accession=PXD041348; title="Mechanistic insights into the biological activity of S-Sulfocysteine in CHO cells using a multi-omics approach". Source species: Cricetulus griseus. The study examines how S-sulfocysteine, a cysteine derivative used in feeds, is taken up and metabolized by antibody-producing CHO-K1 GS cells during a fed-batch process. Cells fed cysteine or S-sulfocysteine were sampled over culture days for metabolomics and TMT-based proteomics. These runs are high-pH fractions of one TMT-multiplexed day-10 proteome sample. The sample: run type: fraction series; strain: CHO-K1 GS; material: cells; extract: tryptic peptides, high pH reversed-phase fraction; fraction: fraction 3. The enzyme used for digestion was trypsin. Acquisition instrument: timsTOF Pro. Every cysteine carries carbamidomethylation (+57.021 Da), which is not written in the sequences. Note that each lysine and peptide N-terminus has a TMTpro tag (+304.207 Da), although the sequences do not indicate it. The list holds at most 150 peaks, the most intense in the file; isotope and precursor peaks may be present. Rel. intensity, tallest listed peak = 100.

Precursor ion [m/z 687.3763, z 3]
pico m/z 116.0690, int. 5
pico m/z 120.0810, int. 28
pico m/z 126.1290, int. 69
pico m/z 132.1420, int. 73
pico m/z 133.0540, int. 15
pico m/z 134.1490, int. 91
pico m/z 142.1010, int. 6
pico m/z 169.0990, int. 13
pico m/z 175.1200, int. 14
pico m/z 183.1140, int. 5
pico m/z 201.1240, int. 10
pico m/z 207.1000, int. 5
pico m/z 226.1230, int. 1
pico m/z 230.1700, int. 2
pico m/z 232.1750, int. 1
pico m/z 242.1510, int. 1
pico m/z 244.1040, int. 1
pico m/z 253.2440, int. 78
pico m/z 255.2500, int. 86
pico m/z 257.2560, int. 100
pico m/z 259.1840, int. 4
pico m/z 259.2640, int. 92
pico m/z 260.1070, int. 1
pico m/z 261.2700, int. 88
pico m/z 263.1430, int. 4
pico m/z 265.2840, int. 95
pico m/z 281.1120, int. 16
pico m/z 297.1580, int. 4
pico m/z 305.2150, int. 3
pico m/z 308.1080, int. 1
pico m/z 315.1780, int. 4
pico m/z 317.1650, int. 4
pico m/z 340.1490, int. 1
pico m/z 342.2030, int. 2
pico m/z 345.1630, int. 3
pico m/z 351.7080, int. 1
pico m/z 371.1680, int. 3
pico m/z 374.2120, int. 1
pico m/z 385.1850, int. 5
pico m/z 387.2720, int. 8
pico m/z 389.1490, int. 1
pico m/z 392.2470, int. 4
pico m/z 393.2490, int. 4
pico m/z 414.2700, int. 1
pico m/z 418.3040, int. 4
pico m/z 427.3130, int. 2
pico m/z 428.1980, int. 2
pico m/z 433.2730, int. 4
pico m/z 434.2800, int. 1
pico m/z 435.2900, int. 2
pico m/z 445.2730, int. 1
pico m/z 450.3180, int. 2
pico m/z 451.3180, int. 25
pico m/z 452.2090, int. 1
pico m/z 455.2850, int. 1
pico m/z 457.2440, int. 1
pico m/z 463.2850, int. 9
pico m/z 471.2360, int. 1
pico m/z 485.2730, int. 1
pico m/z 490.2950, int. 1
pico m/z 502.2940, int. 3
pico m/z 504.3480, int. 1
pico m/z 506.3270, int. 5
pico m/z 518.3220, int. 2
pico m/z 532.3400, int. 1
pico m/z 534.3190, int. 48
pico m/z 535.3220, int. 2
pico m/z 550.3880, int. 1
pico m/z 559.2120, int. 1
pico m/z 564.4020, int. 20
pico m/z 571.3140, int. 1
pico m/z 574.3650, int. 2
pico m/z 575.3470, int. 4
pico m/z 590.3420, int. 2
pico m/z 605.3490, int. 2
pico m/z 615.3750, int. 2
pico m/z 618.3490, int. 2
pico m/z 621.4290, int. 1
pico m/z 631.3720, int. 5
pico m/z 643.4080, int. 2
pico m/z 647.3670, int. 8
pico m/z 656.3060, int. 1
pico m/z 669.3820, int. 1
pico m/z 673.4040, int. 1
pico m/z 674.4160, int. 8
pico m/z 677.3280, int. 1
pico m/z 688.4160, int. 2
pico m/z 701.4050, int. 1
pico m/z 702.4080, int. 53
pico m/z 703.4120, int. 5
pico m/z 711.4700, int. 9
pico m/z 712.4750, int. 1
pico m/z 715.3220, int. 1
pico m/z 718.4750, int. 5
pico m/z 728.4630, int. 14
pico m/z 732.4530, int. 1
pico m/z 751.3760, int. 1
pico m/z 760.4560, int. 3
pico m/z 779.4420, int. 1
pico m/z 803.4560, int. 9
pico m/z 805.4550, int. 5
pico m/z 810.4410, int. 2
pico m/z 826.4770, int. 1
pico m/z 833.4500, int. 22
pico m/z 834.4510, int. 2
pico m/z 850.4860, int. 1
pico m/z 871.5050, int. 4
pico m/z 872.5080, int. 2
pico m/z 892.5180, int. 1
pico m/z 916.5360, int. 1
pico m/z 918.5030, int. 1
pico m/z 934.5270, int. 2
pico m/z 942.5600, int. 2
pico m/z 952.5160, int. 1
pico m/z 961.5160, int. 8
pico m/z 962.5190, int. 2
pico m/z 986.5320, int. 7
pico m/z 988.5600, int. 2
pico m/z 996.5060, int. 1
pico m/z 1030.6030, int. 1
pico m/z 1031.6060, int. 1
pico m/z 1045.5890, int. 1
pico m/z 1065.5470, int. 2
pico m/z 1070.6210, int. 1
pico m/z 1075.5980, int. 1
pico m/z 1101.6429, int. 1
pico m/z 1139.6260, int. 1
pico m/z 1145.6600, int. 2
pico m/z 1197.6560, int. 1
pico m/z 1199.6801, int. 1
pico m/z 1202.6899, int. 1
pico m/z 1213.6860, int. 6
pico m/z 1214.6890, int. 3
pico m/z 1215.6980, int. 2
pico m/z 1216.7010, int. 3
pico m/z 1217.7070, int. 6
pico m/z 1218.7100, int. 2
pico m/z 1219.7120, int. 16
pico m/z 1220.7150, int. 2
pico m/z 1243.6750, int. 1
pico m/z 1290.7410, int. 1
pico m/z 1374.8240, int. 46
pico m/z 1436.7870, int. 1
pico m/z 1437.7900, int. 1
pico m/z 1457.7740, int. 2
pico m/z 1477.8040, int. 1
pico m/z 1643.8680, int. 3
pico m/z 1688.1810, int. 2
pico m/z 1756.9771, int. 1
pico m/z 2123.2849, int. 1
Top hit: SAAPAMQLDCFIK (99%)
Precursor error: -1.0 ppm; Bonds covered: 12 of 12; Protein: Peflin (Pef1, A0A9J7FEH8); Protein positions: 241-253; Organism: Cricetulus griseus; Measured neutral mass: 2059.107 Da
Explained peaks:
y1 +K	451.3180
y2 +I	564.4020
y3 +F	711.4700
y4 +C	871.5050
y5 +D	986.5320
b1 +S	392.2470
b2 +A	463.2850
b3 +A	534.3190
b4 +P	631.3720
b5 +A	702.4080
b6 +M	833.4500
b7 +Q	961.5160
b2-H2O	445.2730
a2	435.2900
a3	506.3270
a5	674.4160
a6	805.4550
internal LDC	389.1490
internal PAMQ	428.1980
internal PAMQLD	656.3060
imm(F)	120.0810
cleaved tag	305.2150
reporter ion	126.1290
reporter ion	132.1420
reporter ion	134.1490
b3 M+1	535.3220
b5 M+1	703.4120
y3 M+1	712.4750
b6 M+1	834.4510
y4 M+1	872.5080
b7 M+1	962.5190
Probable second peptide in the scan: QVDLIDLVR (2+), giving y1 175.1200, y3 387.2720, y4 502.2940, b2 532.3400, b3 647.3670, y6 728.4630, b4 760.4560, y8 942.5600, b6 988.5600, b7 1101.6429